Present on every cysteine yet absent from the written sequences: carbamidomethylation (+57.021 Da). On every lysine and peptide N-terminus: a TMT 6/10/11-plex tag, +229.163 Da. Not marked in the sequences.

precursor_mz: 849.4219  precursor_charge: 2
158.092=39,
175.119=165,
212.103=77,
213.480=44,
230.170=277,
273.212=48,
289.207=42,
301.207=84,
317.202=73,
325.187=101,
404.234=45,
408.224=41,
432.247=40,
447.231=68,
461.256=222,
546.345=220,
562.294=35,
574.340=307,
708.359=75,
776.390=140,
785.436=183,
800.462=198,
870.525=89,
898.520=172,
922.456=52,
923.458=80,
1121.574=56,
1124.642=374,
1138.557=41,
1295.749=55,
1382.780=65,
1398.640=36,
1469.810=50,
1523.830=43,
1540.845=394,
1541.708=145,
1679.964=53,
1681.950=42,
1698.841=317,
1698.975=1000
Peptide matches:
- AMEFVDVTESNAR: 90%
Chemical formula: C69[13C]4H117N18[15N]O25S
Monoisotopic mass: 1696.8293 Da
Explained intensity: 18%
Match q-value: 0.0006
Protein: Glutamine amidotransferase-like class 1 domain-containing protein 1 (GATD1, Q8NB37)
Protein positions: 50-62
Species: Homo sapiens
Residues the ladder does not order: E3-F4, V5-D6, V7-E9, S10-A12
Fragment annotation:
158.092	y1-NH3
175.119	y1
230.170	tag ion
273.212	a1
301.207	b1
432.247	b2
447.231	y4
708.359	b4
776.390	y7
922.456	b6

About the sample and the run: The sample material stems from Homo sapiens. The proteins were cleaved with trypsin. The instrument used was Q Exactive HF-X. Fragment m/z values are singly charged equivalents where a charge could be assigned, and as recorded otherwise.